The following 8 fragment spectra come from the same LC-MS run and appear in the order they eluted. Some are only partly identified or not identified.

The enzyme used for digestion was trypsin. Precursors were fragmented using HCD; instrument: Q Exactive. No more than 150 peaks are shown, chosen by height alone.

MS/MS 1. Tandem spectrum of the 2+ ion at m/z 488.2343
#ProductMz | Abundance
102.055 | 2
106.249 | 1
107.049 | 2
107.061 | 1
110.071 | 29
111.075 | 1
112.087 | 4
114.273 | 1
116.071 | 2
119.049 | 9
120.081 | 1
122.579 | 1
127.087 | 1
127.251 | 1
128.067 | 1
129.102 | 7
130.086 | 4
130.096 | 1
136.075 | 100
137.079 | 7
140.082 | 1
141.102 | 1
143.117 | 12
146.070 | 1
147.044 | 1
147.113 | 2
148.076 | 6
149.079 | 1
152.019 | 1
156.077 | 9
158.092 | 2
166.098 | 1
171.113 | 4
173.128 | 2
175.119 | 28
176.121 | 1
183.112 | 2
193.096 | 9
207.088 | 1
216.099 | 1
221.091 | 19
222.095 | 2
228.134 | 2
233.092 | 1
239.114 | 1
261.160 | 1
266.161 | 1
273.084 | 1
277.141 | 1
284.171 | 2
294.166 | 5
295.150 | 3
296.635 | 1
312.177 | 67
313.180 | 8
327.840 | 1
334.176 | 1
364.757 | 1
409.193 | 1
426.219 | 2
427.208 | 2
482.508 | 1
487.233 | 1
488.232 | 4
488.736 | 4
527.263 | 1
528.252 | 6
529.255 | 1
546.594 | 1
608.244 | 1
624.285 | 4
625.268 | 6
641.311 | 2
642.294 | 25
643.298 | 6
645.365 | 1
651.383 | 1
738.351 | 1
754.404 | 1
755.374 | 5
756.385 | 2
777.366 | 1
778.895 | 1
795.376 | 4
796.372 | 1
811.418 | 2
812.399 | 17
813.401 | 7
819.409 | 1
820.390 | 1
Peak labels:
y1: 175.119
y2: 312.177
y3: 427.208
y4: 528.252
y5: 642.294
y6: 755.374
y7: 812.399
b2: 221.091
b3: 334.176
y1-NH3: 158.092
y2-H2O: 294.166
y2-NH3: 295.150
y3-H2O: 409.193
y5-H2O: 624.285
y5-NH3: 625.268
y6-NH3: 738.351
y7-NH3: 795.376
a2: 193.096
prec++: 488.232
internal GL-CO: 143.117
internal GL: 171.113
internal NT: 216.099
internal LN: 228.134
imm H: 110.071
imm R-NH3: 112.087
imm Y: 136.075
imm H isotope: 111.075
imm Y isotope: 137.079
y1 isotope: 176.121
b2 isotope: 222.095
y2 isotope: 313.180
prec++ isotope: 488.736
y4 isotope: 529.255
y5 isotope: 643.298
y7-NH3 isotope: 796.372
y7 isotope: 813.401
Suggested sequence: YGLNTN[+0.9840]HR
Assignment confidence: very strong, 98%
Mods: deamidation on N6
Molecular formula: C41H62N14O14
Error: -3.0 ppm
Matched intensity: 81%
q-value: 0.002
Measured neutral mass: 974.454 Da

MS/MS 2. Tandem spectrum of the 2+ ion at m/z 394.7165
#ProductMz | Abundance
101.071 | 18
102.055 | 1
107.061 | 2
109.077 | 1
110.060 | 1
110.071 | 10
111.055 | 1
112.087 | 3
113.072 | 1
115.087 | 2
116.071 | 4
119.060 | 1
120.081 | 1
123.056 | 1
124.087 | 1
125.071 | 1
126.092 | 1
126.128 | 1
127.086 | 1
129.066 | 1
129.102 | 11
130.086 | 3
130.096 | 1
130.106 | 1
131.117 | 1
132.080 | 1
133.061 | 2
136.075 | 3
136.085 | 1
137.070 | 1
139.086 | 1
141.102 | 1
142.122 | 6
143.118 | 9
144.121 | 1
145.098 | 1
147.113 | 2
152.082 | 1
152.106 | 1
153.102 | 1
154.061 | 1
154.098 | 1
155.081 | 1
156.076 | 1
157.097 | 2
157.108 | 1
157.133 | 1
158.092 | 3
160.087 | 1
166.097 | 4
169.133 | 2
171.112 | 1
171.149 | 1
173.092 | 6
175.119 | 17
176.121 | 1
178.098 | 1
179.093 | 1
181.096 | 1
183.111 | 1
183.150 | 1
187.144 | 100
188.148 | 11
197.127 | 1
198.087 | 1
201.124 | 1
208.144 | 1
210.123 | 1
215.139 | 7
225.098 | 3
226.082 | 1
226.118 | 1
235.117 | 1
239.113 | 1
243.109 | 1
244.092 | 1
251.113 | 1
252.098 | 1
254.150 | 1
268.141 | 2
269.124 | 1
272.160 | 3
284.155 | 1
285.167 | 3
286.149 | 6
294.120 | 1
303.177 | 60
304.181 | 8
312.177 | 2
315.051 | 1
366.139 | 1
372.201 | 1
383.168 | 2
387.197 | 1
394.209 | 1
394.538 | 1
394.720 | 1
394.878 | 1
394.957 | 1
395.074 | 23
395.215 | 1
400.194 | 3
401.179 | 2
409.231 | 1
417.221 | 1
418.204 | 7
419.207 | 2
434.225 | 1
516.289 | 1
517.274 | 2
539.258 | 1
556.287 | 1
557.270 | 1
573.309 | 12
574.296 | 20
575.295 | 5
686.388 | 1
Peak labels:
y1: 175.119
y2: 303.177
y3: 418.204
y4: 517.274
y5: 574.296
b2: 215.139
b3: 272.160
y1-H2O: 157.108
y1-NH3: 158.092
y2-H2O: 285.167
y2-NH3: 286.149
y3-H2O: 400.194
y3-NH3: 401.179
y5-NH3: 557.270
b2-H2O: 197.127
b3-H2O: 254.150
a2: 187.144
internal GV-CO: 129.102
internal LG-CO: 143.118
internal GV: 157.097
internal LG: 171.112
internal N[+0.9840]Q: 244.092
imm Q: 101.071
imm R-NH3: 112.087
internal GV-CO isotope: 130.106
internal LG-CO isotope: 144.121
y1 isotope: 176.121
a2 isotope: 188.148
y2 isotope: 304.181
y3 isotope: 419.207
y5 isotope: 575.295
Suggested sequence: TLGVN[+0.9840]QR
Assignment confidence: very strong, 99%
Mods: deamidation on N5
Molecular formula: C32H57N11O12
Error: -0.5 ppm
Matched intensity: 69%
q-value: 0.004
Measured neutral mass: 787.418 Da

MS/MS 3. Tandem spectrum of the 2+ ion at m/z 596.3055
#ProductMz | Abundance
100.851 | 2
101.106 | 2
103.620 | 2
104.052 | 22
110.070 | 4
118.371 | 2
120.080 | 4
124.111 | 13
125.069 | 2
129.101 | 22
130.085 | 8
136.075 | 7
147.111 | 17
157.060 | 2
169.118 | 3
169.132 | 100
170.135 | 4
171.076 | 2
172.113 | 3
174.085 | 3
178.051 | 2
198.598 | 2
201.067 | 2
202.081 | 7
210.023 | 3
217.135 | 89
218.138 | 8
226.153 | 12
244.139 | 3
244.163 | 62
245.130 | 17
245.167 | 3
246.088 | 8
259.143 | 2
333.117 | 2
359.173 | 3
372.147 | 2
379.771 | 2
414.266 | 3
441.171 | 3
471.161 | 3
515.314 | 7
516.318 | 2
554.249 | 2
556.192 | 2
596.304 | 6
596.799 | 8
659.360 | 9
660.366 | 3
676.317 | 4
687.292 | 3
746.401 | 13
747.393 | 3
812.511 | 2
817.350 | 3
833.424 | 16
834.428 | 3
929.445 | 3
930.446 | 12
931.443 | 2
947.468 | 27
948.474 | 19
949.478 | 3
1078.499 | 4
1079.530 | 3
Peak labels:
y1: 147.111
y2: 244.163
y4: 414.266
y5: 515.314
y7: 659.360
y8: 746.401
y9: 833.424
y10: 947.468
y11: 1078.499
b2: 245.130
b3: 359.173
y1-H2O: 129.101
y1-NH3: 130.085
y2-H2O: 226.153
y10-H2O: 929.445
y10-NH3: 930.446
b9-H2O: 817.350
a2: 217.135
prec++: 596.304
internal NS-CO: 174.085
internal NS: 202.081
internal MN: 246.088
internal MNS: 333.117
imm K: 101.106
imm M: 104.052
a2 isotope: 218.138
y2 isotope: 245.167
y5 isotope: 516.318
y7 isotope: 660.366
y9 isotope: 834.428
y10-NH3 isotope: 931.443
y10 isotope: 948.474
y10 2nd isotope: 949.478
Suggested sequence: IMNSSGSTGLPK
Assignment confidence: very strong, 99%
Mods: none
Molecular formula: C49H86N14O18S
Error: -0.1 ppm
Matched intensity: 68%
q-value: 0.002
Measured neutral mass: 1190.596 Da

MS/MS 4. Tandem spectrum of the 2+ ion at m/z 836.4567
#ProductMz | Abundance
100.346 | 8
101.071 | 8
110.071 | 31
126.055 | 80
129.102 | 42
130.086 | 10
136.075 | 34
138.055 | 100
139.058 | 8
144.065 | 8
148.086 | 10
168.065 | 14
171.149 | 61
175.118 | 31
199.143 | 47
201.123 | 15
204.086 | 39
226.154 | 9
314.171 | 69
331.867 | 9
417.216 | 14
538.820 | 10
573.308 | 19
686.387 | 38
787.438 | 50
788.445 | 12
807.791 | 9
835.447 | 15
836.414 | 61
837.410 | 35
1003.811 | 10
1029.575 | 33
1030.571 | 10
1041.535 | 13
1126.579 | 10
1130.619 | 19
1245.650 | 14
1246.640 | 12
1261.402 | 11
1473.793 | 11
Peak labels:
y1: 175.118
y3: 417.216
y5: 573.308
y6: 686.387
y7: 787.438
y9: 1029.575
y10: 1130.619
y11: 1245.650
b2: 199.143
b3: 314.171
a2: 171.149
imm Q: 101.071
y7 isotope: 788.445
y9 isotope: 1030.571
Suggested sequence: VVDLDTGK[+57.0215]TLGVNQR
Assignment confidence: moderate, 75%
Lower-ranked matches: something unlisted (very weak, 25%)
Measured neutral mass: 1670.899 Da

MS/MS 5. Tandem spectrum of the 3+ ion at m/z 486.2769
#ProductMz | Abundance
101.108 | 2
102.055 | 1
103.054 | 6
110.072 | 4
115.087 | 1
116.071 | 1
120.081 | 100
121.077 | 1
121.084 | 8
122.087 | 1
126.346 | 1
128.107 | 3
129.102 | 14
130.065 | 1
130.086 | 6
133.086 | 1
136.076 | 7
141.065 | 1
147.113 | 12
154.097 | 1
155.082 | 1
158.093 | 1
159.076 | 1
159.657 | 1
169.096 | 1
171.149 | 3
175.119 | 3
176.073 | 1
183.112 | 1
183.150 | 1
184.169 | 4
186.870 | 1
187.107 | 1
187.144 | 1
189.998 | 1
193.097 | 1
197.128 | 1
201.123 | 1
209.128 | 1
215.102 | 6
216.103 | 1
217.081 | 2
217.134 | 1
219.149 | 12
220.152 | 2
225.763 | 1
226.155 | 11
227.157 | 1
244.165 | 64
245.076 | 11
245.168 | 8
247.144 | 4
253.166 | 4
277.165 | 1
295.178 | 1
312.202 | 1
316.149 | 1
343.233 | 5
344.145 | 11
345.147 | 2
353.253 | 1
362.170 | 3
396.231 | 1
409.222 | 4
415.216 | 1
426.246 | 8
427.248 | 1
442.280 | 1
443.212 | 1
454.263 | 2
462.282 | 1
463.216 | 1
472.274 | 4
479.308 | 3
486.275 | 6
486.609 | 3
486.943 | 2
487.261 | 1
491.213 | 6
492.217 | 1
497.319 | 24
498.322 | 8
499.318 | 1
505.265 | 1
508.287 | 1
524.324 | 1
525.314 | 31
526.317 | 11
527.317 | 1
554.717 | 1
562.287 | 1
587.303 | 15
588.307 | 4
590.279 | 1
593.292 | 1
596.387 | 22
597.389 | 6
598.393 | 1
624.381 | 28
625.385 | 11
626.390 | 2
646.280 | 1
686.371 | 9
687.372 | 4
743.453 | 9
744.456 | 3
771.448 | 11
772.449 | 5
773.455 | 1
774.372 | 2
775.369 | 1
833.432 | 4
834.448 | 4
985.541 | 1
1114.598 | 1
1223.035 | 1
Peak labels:
y1: 147.113
y2: 244.165
y3: 343.233
y4: 472.274
y5: 587.303
y6: 686.371
y7: 833.432
b2: 312.202
b4: 426.246
b5: 525.314
b6: 624.381
b7: 771.448
b9: 985.541
b10: 1114.598
y1-H2O: 129.102
y1-NH3: 130.086
y2-H2O: 226.155
y4-H2O: 454.263
b2-NH3: 295.178
b4-NH3: 409.222
b5-NH3: 508.287
a1: 128.107
a5: 497.319
a6: 596.387
a7: 743.453
prec+++: 486.275
internal VD-CO: 187.107
internal VP: 197.128
internal VD: 215.102
internal DE-CO: 217.081
internal VF-CO: 219.149
internal DE: 245.076
internal VF: 247.144
internal VDE: 344.145
internal FVD: 362.170
internal VDEV: 443.212
internal FVDE: 491.213
imm K: 101.108
imm E: 102.055
imm F: 120.081
imm F isotope: 121.084
imm F 2nd isotope: 122.087
internal VF-CO isotope: 220.152
y2-H2O isotope: 227.157
y2 isotope: 245.168
internal VDE isotope: 345.147
b4 isotope: 427.248
prec+++ isotope: 486.609
prec+++ 2nd isotope: 486.943
internal FVDE isotope: 492.217
a5 isotope: 498.322
b5 isotope: 526.317
b5 2nd isotope: 527.317
y5 isotope: 588.307
a6 isotope: 597.389
a6 2nd isotope: 598.393
b6 isotope: 625.385
b6 2nd isotope: 626.390
y6 isotope: 687.372
a7 isotope: 744.456
b7 isotope: 772.449
b7 2nd isotope: 773.455
Suggested sequence: [+42.0106]-LRGGVVFVDEVPK
Assignment confidence: strong, 85%
Lower-ranked matches: something unlisted (very weak, 15%)
Mods: acetylation on the N-terminus
Molecular formula: C67H109N17O19
Error: +0.2 ppm
Matched intensity: 88%
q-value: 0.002
Measured neutral mass: 1455.809 Da

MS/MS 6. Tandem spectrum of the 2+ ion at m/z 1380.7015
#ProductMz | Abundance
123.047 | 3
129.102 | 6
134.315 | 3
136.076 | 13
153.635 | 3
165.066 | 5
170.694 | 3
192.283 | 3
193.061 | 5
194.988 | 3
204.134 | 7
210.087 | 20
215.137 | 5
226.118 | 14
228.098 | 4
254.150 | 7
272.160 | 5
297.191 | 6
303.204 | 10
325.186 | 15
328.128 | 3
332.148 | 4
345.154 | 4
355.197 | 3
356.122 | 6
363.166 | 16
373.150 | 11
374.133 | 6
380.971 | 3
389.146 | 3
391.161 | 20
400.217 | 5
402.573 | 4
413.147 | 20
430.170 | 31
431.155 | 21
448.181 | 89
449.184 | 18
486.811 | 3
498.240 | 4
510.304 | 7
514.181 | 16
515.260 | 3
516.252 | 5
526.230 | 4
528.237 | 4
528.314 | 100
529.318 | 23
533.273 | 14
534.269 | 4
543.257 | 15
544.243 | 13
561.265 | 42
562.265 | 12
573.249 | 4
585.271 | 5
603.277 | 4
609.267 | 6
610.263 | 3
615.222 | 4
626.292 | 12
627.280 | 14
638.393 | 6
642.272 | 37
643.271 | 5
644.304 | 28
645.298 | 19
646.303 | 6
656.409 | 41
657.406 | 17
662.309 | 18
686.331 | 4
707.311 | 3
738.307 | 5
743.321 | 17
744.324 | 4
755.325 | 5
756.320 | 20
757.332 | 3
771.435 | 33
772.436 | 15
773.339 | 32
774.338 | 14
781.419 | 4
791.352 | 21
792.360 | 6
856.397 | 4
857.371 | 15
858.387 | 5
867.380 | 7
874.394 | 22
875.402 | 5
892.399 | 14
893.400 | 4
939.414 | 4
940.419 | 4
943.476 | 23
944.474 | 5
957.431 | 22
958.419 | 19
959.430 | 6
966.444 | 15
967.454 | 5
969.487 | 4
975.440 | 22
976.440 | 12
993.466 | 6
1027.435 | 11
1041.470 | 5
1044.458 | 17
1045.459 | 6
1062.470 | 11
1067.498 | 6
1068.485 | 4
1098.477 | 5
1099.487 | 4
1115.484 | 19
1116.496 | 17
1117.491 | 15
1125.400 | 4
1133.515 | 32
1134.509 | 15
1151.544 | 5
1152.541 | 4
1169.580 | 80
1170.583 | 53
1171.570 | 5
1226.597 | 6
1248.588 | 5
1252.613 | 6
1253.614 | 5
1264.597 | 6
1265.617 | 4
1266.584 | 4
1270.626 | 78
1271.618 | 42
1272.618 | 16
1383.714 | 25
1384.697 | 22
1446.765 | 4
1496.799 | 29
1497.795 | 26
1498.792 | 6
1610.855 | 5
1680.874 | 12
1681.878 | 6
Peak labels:
y2: 204.134
y3: 303.204
y6: 528.314
y7: 656.409
y8: 771.435
y10: 943.476
y12: 1169.580
y13: 1270.626
y14: 1383.714
y15: 1496.799
b2: 228.098
b3: 391.161
b4: 448.181
b5: 561.265
b6: 662.309
b7: 791.352
b8: 892.399
b9: 993.466
b12: 1264.597
y1-H2O: 129.102
y13-H2O: 1252.613
b2-H2O: 210.087
b3-H2O: 373.150
b3-NH3: 374.133
b4-H2O: 430.170
b4-NH3: 431.155
b5-H2O: 543.257
b5-NH3: 544.243
b6-H2O: 644.304
b6-NH3: 645.298
b7-H2O: 773.339
b8-H2O: 874.394
b9-H2O: 975.440
b10-H2O: 1062.470
b11-H2O: 1133.515
a3: 363.166
a5: 533.273
internal LT: 215.137
internal PGA: 226.118
internal GLT-H2O: 254.150
internal GLT: 272.160
internal PGAV: 325.186
internal TET: 332.148
internal PEGDD: 514.181
internal PEGDDK: 642.272
imm Y: 136.076
b4 isotope: 449.184
y6 isotope: 529.318
b5 isotope: 562.265
internal PEGDDK isotope: 643.271
b6-NH3 isotope: 646.303
y8 isotope: 772.436
b7-H2O isotope: 774.338
b7 isotope: 792.360
b8-H2O isotope: 875.402
b8 isotope: 893.400
y10 isotope: 944.474
b9-H2O isotope: 976.440
b11-H2O isotope: 1134.509
y12 isotope: 1170.583
y13-H2O isotope: 1253.614
y15 isotope: 1497.795
y15 2nd isotope: 1498.792
Suggested sequence: [+42.0106]-QGYGLTETTSAILITPEGDDKPGAVGK
Assignment confidence: strong, 90%
Mods: acetylation on the N-terminus
Molecular formula: C120H194N30O44
Error: +0.7 ppm
Matched intensity: 68%
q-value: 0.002
Measured neutral mass: 2759.388 Da

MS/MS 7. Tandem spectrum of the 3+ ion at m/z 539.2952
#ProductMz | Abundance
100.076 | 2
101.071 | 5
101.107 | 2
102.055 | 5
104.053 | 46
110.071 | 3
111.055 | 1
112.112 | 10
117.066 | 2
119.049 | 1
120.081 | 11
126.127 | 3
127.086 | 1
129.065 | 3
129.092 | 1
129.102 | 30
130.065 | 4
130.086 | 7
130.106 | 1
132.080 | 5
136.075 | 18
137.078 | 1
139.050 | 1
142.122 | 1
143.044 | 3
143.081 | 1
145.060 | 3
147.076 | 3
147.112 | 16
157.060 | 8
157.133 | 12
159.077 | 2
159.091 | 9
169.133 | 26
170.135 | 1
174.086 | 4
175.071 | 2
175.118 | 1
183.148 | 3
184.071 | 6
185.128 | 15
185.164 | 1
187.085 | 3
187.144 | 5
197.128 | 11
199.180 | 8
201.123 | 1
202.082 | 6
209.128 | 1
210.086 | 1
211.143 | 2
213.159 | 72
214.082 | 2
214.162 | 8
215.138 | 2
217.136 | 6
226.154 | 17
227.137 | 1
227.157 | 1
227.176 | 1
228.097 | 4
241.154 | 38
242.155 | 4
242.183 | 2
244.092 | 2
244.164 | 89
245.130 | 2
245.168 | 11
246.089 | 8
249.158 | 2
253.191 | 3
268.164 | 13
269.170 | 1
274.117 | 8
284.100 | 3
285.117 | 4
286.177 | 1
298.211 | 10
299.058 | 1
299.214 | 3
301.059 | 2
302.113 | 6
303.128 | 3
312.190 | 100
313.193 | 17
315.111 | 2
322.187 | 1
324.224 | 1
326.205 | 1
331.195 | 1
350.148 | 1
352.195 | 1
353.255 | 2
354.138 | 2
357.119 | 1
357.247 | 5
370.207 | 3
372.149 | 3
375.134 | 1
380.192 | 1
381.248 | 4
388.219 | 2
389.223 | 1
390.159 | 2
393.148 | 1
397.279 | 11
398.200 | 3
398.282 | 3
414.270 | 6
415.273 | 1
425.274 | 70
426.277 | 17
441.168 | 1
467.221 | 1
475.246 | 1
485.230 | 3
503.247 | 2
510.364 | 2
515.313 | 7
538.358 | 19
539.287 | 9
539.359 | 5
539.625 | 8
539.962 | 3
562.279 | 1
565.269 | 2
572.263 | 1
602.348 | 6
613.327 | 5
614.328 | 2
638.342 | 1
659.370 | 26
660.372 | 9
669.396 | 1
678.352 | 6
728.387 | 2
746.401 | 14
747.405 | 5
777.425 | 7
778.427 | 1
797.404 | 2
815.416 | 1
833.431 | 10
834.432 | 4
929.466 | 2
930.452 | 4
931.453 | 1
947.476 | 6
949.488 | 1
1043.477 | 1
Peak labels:
y1: 147.112
y2: 244.164
y3: 357.247
y4: 414.270
y5: 515.313
y6: 602.348
y7: 659.370
y8: 746.401
y9: 833.431
y10: 947.476
b2: 241.154
b3: 312.190
b4: 425.274
b6: 669.396
y1-H2O: 129.102
y1-NH3: 130.086
y2-H2O: 226.154
y2-NH3: 227.137
y5-H2O++: 249.158
y8-H2O: 728.387
y9-H2O: 815.416
y10-H2O: 929.466
y10-NH3: 930.452
a1: 100.076
a2: 213.159
a4: 397.279
internal SG-CO: 117.066
internal SG: 145.060
internal SS-CO: 147.076
internal SS-H2O: 157.060
internal IA-CO: 157.133
internal TG: 159.077
internal NS-CO: 174.086
internal SS: 175.071
internal LP-CO: 183.148
internal NS-H2O: 184.071
internal IA: 185.128
internal LI-CO: 199.180
internal NS: 202.082
internal LP: 211.143
internal IM-CO: 217.136
internal LI: 227.176
internal IM: 245.130
internal MN: 246.089
internal GLP: 268.164
internal IAL: 298.211
internal GSTG: 303.128
imm K: 101.107
imm M: 104.053
y1-H2O isotope: 130.106
a2 isotope: 214.162
y2-H2O isotope: 227.157
b2 isotope: 242.155
y2 isotope: 245.168
internal GLP isotope: 269.170
internal IAL isotope: 299.214
b3 isotope: 313.193
a4 isotope: 398.282
y4 isotope: 415.273
b4 isotope: 426.277
y7 isotope: 660.372
y8 isotope: 747.405
y9 isotope: 834.432
y10-NH3 isotope: 931.453
Suggested sequence: [+26.0157]-TIALIMNSSGSTGLPK
Assignment confidence: strong, 90%
Mods: an acetaldehyde adduct on the N-terminus
Error: -0.8 ppm
Matched intensity: 73%
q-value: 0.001
Measured neutral mass: 1614.864 Da

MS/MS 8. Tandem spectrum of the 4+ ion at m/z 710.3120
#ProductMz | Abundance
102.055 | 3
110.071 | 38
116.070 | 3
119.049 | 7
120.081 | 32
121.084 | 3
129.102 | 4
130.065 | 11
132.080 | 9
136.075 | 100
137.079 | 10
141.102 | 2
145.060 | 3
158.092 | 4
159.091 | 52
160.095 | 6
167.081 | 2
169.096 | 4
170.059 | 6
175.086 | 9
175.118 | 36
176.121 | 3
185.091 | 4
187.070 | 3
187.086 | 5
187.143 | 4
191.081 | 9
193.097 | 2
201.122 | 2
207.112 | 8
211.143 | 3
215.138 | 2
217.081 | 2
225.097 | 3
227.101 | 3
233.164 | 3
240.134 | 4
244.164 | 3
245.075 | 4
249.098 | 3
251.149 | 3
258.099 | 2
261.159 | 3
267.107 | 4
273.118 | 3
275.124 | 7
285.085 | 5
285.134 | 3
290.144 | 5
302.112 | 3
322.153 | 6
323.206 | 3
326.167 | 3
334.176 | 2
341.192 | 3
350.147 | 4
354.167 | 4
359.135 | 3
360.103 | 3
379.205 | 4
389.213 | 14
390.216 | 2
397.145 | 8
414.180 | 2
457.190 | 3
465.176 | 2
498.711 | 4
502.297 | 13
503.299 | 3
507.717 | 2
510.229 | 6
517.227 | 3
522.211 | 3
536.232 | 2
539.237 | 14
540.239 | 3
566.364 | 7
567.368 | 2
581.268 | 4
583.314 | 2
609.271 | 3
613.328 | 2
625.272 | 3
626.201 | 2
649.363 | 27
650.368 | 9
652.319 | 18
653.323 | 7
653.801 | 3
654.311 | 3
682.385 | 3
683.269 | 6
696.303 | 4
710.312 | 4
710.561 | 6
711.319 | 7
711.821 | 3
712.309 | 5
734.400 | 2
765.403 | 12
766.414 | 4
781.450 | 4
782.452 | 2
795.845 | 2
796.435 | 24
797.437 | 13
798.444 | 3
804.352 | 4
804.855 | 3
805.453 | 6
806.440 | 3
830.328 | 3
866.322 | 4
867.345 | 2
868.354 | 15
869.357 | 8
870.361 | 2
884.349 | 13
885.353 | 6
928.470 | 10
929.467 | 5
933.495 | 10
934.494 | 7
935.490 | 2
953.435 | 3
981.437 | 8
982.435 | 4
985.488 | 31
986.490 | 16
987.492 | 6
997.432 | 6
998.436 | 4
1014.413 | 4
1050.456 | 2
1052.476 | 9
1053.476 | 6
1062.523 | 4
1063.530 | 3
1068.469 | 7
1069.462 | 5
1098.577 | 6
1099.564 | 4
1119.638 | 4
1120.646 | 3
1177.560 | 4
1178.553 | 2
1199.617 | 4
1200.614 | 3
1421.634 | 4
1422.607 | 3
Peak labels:
y1: 175.118
y2: 290.144
y3: 389.213
y4: 502.297
y5: 649.363
y6: 796.435
y7: 933.495
y8: 1062.523
y9: 1177.560
y10++: 653.801
y11: 1421.634
y12++: 804.352
b3: 359.135
b5: 625.272
b6: 712.309
b8: 884.349
b9: 997.432
b10: 1068.469
y1-NH3: 158.092
y2-NH3: 273.118
y12-NH3++: 795.845
b8-H2O: 866.322
b10-H2O: 1050.456
a2: 145.060
prec++++: 710.312
internal DE-CO: 217.081
internal FI-CO: 233.164
internal DE: 245.075
internal EH-H2O: 249.098
internal FI: 261.159
internal EH: 267.107
internal HF: 285.134
internal WD: 302.112
internal YW-CO: 322.153
internal YW: 350.147
internal DED: 360.103
internal YWD: 465.176
imm E: 102.055
imm H: 110.071
imm F: 120.081
imm Y: 136.075
imm W: 159.091
imm F isotope: 121.084
imm Y isotope: 137.079
imm W isotope: 160.095
y1 isotope: 176.121
y3 isotope: 390.216
y4 isotope: 503.299
y5 isotope: 650.368
prec++++ isotope: 710.561
y6 isotope: 797.437
y6 2nd isotope: 798.444
y12++ isotope: 804.855
b8 isotope: 885.353
y7 isotope: 934.494
y7 2nd isotope: 935.490
b9 isotope: 998.436
y8 isotope: 1063.530
y9 isotope: 1178.553
Suggested sequence: DGWLH[+15.9949]SGDIAYWDEDEHFFIVDR
Assignment confidence: very weak, 30%
Lower-ranked matches: DGWLH[+15.9949]SGDLAYWDEDEHFFIVDR (very weak, 30%); DGW[+15.9949]LHSGDIAYWDEDEHFFIVDR (very weak, 5%); DGWLHSGDIAYW[+15.9949]DEDEHFFIVDR (very weak, 5%); something unlisted (very weak, 30%)
Measured neutral mass: 2837.219 Da